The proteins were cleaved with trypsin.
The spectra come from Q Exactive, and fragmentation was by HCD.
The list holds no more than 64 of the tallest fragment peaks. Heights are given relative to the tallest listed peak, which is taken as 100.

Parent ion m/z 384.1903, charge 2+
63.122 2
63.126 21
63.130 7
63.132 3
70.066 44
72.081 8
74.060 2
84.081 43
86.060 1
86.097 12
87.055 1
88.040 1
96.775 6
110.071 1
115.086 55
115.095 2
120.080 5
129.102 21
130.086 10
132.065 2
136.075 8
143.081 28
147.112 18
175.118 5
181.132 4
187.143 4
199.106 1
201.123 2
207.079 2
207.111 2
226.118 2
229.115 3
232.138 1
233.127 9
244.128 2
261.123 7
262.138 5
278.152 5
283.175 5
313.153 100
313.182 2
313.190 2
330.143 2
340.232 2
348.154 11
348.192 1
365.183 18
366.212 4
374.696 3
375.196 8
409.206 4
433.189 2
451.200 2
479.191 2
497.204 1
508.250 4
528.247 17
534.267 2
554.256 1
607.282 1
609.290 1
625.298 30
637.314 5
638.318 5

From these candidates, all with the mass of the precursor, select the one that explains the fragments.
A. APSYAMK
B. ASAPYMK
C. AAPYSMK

It's C: AAPYSMK.

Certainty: almost certain, 99%
Fragment assignments: 147.11 is y1 | 278.15 is y2 | 365.18 is y3 | 528.25 is y4 | 625.30 is y5 | 313.15 is y5^2+ | 143.08 is b2 | 129.10 is y1-H2O | 130.09 is y1-NH3 | 261.12 is y2-NH3 | 348.15 is y3-NH3 | 607.28 is y5-H2O | 115.09 is a2 | 479.19 is int(PYSM) | 70.07 is imm. P | 84.08 is imm. K-NH3 | 136.08 is imm. Y